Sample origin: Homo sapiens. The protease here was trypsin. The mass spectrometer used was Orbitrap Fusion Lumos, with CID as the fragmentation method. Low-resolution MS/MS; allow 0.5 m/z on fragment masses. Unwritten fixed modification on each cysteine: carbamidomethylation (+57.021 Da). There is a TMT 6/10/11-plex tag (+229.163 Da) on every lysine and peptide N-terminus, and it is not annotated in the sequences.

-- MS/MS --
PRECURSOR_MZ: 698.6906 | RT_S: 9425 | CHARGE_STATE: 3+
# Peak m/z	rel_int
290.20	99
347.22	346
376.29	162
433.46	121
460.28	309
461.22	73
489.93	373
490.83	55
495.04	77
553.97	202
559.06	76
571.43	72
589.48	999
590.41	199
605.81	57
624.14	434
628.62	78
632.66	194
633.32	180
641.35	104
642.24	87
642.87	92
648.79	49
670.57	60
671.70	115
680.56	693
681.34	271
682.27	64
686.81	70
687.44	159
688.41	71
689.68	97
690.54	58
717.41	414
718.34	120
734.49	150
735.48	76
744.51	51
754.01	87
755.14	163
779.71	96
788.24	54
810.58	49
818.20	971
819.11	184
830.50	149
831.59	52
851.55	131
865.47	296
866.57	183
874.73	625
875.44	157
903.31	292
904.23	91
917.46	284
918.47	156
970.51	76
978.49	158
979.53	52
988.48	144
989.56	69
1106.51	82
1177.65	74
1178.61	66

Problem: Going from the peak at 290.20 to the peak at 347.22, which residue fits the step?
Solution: The step is 57.02; glycine (G) has residue mass 57.02 and matches it.

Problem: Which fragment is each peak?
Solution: 290.20 y_2 | 347.22 y_3 | 460.28 y_4 | 717.41 y_6 | 830.50 y_7 | 917.46 y_8 | 988.48 y_9 | 495.04 y_9^2 | 559.06 y_10^2 | 734.49 b_4 | 865.47 b_5 | 978.49 b_6 | 489.93 b_6^2 | 1106.51 b_7 | 553.97 b_7^2 | 1177.65 b_8 | 633.32 b_9^2 | 689.68 b_10^2 | 818.20 b_12^2 | 874.73 b_13^2 | 903.31 b_14^2 | 970.51 y_9-18 | 624.14 b_9-18^2 | 744.51 b_11-18^2 | 589.48 b_8^2 or y_5 | 680.56 b_10-18^2 or y_12^2 | 461.22 y_4 13C | 718.34 y_6 13C | 735.48 b_4 13C | 831.59 y_7 13C | 866.57 b_5 13C | 918.47 y_8 13C | 979.53 b_6 13C | 989.56 y_9 13C | 1178.61 b_8 13C

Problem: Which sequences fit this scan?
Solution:
1. ELMMMLQASLQEIGDR	99%

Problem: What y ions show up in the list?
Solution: y2, y3, y4, y6, y7, y8, y9 and y10.

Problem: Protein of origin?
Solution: Centromere/kinetochore protein zw10 homolog (ZW10, O43264), residues 725 to 740.

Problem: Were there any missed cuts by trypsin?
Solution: No, none.